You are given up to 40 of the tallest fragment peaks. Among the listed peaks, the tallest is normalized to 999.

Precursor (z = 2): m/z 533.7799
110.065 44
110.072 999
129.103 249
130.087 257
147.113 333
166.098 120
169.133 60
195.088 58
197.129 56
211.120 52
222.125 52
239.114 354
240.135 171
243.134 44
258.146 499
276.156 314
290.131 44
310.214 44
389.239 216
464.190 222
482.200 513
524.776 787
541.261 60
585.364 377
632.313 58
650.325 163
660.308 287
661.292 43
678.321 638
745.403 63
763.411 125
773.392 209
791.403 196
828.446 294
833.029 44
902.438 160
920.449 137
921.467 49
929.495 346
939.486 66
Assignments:
* 110.07 = immonium H
* 129.10 = y1-18
* 130.09 = y1-17
* 147.11 = y1
* 169.13 = internal PV-28
* 197.13 = internal PV
* 211.12 = a2
* 239.11 = b2
* 243.13 = internal IE
* 258.15 = y2-18
* 276.16 = y2
* 290.13 = b5^2
* 310.21 = internal PVI
* 389.24 = y3
* 464.19 = b4-18
* 482.20 = b4
* 524.78 = precursor-18^2
* 585.36 = y5
* 650.33 = a6
* 660.31 = b6-18
* 661.29 = b6-17
* 678.32 = b6
* 763.41 = a7
* 773.39 = b7-18
* 791.40 = b7
* 828.45 = y7
* 902.44 = b8-18
* 920.45 = b8
* 929.50 = y8
Matches:
1. HTNEPVIEK: very strong
Mods: none
Chemical formula: C46H75N13O16
Share of listed intensity explained: 91%
Protein match: 5-hydroxytryptamine receptor 2C (HTR2C, P28335)
Location: 418-426
Order taken from the database: N3-E4

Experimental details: Sample organism: Homo sapiens. Proteolytic enzyme: trypsin. Spectra were acquired by HCD fragmentation.